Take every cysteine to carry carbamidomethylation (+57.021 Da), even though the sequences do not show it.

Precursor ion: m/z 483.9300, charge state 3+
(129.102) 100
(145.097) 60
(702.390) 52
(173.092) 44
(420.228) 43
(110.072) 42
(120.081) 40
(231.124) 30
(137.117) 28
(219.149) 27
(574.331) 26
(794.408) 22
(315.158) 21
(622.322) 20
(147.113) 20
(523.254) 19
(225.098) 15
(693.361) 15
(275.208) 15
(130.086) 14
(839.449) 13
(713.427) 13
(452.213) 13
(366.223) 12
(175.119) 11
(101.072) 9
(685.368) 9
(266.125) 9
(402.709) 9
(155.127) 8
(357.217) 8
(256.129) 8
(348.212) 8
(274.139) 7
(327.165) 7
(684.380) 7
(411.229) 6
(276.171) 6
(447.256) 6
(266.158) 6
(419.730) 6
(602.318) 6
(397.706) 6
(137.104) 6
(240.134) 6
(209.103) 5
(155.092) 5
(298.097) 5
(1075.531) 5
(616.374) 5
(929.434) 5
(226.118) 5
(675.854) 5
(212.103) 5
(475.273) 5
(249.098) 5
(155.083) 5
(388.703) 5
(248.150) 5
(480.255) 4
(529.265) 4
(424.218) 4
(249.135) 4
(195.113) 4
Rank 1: VFKEENQKGDKK
Estimated probability: 90%
Other contenders: -
PTMs: none
Elemental formula: C63H104N18O21
Calculated monoisotopic mass: 1448.7623 Da
Error: +4.0 ppm
Explained intensity: 27%
Cleavages seen: 6 of 11
From protein: Bcl-2-associated transcription factor 1 (BCLAF1, Q9NYF8)
Precursor neutral mass: 1448.768 Da
Order not shown by the fragments: E4-K8, G9-D10
Annotation: 147.113 = y1 +K | 275.208 = y2 +K | 447.256 = y4 +GD | 1075.531 = y9 | 602.318 = y10++ +K | 675.854 = y11++ +F | 129.102 = y1-H2O | 130.086 = y1-NH3 | 529.265 = y9-H2O++ | 219.149 = a2 | 101.072 = Q immonium | 120.081 = F immonium

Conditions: Material from Homo sapiens was analysed. Sample conditions: material: eutopic endometrial stromal cells; clinical group: control (no endometriosis); method: SILAC spike-in standard, Q Exactive LC-MS/MS. Protease: trypsin. Spectra were acquired by HCD fragmentation.